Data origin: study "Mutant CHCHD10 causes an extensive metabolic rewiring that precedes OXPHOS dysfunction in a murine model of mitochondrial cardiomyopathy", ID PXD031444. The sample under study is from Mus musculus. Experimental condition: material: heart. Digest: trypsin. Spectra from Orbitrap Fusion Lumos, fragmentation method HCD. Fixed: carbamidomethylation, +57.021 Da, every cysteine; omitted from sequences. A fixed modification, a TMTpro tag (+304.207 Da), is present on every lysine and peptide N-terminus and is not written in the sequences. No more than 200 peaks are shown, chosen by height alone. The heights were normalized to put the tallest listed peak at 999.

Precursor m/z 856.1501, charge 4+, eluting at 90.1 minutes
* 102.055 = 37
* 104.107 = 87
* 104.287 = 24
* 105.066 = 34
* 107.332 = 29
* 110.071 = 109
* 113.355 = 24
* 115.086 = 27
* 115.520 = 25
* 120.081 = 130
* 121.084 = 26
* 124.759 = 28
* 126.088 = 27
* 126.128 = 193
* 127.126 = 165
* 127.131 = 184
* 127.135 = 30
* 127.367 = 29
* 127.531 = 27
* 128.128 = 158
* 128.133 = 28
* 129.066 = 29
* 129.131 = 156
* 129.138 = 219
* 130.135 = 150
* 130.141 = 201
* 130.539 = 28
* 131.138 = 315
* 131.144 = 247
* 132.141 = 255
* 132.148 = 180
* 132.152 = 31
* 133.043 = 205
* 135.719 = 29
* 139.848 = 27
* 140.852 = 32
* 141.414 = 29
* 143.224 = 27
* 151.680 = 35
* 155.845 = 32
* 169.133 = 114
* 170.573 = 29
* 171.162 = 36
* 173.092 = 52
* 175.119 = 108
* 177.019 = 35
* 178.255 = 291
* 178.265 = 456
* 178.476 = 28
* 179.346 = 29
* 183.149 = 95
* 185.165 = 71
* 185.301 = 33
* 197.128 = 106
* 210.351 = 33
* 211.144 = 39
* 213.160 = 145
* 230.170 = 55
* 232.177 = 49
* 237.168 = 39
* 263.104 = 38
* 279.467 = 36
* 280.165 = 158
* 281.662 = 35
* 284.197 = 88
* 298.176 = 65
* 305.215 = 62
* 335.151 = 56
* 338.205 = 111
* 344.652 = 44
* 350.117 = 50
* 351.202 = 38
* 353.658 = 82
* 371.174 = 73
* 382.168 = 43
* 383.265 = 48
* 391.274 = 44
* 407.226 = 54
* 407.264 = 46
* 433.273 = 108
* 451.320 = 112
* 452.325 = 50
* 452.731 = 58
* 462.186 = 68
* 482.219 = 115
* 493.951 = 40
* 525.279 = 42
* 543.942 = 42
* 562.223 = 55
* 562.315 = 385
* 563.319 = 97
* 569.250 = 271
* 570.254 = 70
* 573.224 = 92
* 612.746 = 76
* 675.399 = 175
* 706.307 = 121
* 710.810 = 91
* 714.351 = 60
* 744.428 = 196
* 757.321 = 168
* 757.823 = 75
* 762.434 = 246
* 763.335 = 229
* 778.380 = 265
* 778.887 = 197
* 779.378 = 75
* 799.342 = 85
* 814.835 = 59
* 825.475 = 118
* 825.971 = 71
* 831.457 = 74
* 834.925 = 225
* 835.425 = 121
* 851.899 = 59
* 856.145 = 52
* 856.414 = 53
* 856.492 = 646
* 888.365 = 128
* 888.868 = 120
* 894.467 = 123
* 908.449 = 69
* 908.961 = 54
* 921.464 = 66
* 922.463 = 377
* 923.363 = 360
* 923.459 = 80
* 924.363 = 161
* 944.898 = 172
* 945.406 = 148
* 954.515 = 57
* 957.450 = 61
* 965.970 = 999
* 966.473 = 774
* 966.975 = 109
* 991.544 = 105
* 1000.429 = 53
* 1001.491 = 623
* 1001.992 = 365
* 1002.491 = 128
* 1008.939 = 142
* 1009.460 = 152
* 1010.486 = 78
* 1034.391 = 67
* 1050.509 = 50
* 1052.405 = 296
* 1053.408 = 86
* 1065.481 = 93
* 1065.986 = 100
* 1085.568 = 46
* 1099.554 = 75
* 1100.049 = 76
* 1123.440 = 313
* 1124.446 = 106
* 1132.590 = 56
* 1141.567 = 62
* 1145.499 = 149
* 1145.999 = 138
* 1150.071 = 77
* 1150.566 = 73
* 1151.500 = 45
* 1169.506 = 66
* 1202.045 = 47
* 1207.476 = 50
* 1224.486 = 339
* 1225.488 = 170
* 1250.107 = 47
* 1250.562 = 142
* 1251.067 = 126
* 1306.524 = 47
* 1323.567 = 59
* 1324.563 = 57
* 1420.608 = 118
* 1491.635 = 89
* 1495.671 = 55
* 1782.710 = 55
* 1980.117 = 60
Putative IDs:
1) QELSCPLCLQLFDAPVTAECGHSFCR and a sodium ion in place of a proton (+21.982 Da), position not fixed by the fragments | highly likely, 90%
Taxon: Mus musculus
What each peak is: Imm-E 102.055 | Imm-H 110.071 | Imm-F 120.081 | Imm-F iso1 121.084 | reporter 126.128 | reporter 127.126 | reporter 127.131 | reporter 127.135 | reporter 128.128 | reporter 128.133 | reporter 129.131 | reporter 129.138 | reporter 130.135 | reporter 130.141 | reporter 131.138 | reporter 131.144 | reporter 132.141 | reporter 132.148 | reporter 132.152 | Imm-C(cam) 133.043 | internal PV-CO 169.133 | internal TA 173.092 | y1 175.119 | internal PL-CO 183.149 | internal PV 197.128 | internal PL 211.144 | internal PVT-H2O 280.165 | internal PVT 298.176 | intact tag 305.215 | y2 335.151 | y5-H2O++ 344.652 | y5++ 353.658 | internal CPL 371.174 | y6++ 382.168 | b1 433.273 | y7++ 462.186 | y3 482.219 | y9++ 562.223 | b2 562.315 | b2 iso1 563.319 | y4 569.250 | y4 iso1 570.254 | y10++ 612.746 | b3 675.399 | y5 706.307 | y12++ 710.810 | b4-H2O 744.428 | b4 762.434 | y6 763.335 | y14++ 814.835 | parent-NH3++++ 851.899 | parent++++ 856.145 | y15++ 888.365 | y15++ iso1 888.868 | a5 894.467 | b5 922.463 | y7 923.363 | b5 iso1 923.459 | y7 iso1 924.363 | y16++ 944.898 | y16++ iso1 945.406 | y17-NH3++ 1000.429 | y17++ 1008.939 | y8-H2O 1034.391 | y8 1052.405 | y8 iso1 1053.408 | y18++ 1065.481 | y18++ iso1 1065.986 | y9 1123.440 | y9 iso1 1124.446 | b7 1132.590 | y19++ 1145.499 | y19++ iso1 1145.999 | y20++ 1202.045 | y10-NH3 1207.476 | y10 1224.486 | y10 iso1 1225.488 | y21++ 1250.562 | y21++ iso1 1251.067 | y11-NH3 1306.524 | y11 1323.567 | y11 iso1 1324.563 | y12 1420.608 | y13 1491.635